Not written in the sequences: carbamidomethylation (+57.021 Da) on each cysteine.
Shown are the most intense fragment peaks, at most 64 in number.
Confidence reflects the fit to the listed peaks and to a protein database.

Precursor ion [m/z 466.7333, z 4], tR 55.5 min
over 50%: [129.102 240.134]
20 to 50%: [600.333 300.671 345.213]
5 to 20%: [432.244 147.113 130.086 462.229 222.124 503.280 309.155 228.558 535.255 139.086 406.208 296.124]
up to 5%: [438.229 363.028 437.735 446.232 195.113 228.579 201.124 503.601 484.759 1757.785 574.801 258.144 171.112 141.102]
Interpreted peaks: 129.10 [y1-H2O]; 240.13 [b2-H2O]; 600.33 [y6]; 300.67 [y6^2+]; 345.21 [y3]; 432.24 [y4]; 147.11 [y1]; 130.09 [y1-NH3]; 462.23 [precursor-H2O^4+]; 503.28 [y5]; 484.76 [y9-H2O^2+]; 258.14 [b2]
Best candidate: EKS(ph)PEKVEEKPASPTK, 90%
PTMs: phosphorylation on S3
Chemical formula: C77H131N20O31P
Calculated mass: 1862.9027 Da
Backbone bonds with an ion: 6 of 15
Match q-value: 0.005
Protein match: Muscle M-line assembly protein unc-89 (unc-89, O01761)
Order not fixed by the main ion series: E1-K2, S3-K10, P14-T15

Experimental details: Source organism: Caenorhabditis elegans. The study asks how C. elegans encodes a learned salt concentration, and seeks neuronal targets of the kinase PKC-1. Neuron-specific proteins were biotinylated by pan-neuronal TurboID and enriched with streptavidin. Total and phosphopeptide profiles were then compared between pkc-1 loss-of-function mutants and worms expressing gain-of-function pkc-1 pan-neuronally, in triplicate. Experimental condition: material: whole animals, neuronal proteins labelled by TurboID; genotype: pkc-1(nj3) loss of function; pan-neuronal TurboID; time: young adult; extract: streptavidin-enriched proteins, phosphopeptides. Proteolysis was carried out with trypsin. The fragmentation method was HCD, and the measurements were made on Q Exactive HF.